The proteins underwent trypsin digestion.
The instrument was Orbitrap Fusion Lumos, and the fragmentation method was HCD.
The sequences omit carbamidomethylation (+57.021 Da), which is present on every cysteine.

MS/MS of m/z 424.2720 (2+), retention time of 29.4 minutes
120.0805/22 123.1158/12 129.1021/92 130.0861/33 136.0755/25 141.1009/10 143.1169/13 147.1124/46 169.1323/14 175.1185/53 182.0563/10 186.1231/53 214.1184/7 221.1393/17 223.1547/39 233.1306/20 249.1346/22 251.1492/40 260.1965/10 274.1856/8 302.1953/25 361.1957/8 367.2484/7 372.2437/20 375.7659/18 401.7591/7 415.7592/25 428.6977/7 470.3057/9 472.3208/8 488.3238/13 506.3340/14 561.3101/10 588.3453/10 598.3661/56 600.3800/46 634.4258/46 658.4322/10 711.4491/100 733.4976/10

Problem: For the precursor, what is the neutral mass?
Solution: It comes to 846.529 Da, via (m/z − 1.00728) × 2.

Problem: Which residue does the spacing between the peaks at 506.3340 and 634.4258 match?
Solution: The gap equals 128.0918 and corresponds to lysine (K), which has a residue mass of 128.0950.

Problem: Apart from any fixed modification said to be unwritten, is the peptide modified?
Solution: Nope.

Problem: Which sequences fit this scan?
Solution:
* NVKFVLK (secure)

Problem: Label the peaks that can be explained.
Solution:
  120.0805 imm F
  129.1021 y1-H2O
  130.0861 y1-NH3
  147.1124 y1
  186.1231 a2
  214.1184 b2
  260.1965 y2
  367.2484 y6^2+
  415.7592 p-NH3^2+
  488.3238 y4-H2O
  506.3340 y4
  588.3453 b5
  634.4258 y5
  733.4976 y6

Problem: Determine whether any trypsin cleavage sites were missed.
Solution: Cleavage was missed after K3, for a total of 1.

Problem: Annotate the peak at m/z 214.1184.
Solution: The ion observed at m/z 214.1184 is b2. It represents the first 2 residues (NV), charge 1+.

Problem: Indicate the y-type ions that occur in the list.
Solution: y1, y2, y4, y5 and y6.